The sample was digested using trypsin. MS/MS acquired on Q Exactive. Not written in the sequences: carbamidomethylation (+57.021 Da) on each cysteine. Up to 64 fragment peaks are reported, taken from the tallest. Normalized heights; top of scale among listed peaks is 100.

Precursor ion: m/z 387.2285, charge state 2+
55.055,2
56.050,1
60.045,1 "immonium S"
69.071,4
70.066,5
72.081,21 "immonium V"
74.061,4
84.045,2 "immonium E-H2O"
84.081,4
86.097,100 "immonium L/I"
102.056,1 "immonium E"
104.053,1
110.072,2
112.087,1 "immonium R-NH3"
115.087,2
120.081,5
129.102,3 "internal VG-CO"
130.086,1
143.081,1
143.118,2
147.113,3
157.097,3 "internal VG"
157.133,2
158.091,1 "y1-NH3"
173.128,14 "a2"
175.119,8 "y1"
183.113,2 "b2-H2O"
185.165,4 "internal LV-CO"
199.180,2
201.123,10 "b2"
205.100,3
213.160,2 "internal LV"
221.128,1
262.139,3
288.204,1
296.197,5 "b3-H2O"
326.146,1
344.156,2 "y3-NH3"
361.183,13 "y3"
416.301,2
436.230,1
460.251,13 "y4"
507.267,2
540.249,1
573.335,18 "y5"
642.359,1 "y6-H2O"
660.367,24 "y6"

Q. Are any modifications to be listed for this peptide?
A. No modifications to list.

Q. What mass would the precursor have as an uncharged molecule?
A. It is 772.442 Da, since (m/z − 1.00728) × 2 gives that value.

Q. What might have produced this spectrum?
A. ISLVGER - 0.99

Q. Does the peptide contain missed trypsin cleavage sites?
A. Missed sites: 0.

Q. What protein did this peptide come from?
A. NADH-quinone oxidoreductase (F7D13_06380, A0ABX6EGH3, Methylocystis rosea), residues 406 to 412; the same sequence is also encoded elsewhere (other genes: 1).

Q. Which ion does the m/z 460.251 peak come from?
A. m/z 460.251, ion y4, the last 4 residues (VGER), charge 1+.

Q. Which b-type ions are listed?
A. b2.